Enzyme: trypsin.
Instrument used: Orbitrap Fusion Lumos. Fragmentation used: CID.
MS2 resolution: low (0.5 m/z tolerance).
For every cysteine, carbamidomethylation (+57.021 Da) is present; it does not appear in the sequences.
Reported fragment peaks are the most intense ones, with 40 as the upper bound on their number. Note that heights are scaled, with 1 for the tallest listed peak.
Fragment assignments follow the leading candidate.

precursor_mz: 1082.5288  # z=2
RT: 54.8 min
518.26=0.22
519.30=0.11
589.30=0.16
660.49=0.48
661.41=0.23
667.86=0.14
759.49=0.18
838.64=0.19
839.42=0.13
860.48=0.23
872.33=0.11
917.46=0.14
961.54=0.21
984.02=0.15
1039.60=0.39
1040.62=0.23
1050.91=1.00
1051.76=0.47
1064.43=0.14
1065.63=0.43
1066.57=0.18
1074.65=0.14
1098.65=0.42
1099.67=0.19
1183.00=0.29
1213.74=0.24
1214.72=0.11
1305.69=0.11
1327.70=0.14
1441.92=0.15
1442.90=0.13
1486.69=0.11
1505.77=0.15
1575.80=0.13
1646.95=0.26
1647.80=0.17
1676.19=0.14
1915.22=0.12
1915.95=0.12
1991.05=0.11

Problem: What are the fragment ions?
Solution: y4 (518.26); y5 +A (589.30); y6 +A (660.49); y7 +V (759.49); y8 +T (860.48); y9 +T (961.54); y10 +H (1098.65); y11 +D (1213.74); b14 (1575.80); b15 +A (1646.95); b13-H2O (1486.69); y6 M+1 (661.41); y10 M+1 (1099.67); y11 M+1 (1214.72); b15 M+1 (1647.80)

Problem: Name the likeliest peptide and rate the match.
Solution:
* M(ox)NVESFNLDHTTVAAPFVR	99%

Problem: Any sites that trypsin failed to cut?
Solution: No.

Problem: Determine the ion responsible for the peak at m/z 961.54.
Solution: That peak, m/z 961.54, is y9: the last 9 residues (TTVAAPFVR), charge 1+.

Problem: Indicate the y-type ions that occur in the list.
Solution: y4, y5, y6, y7, y8, y9, y10 and y11.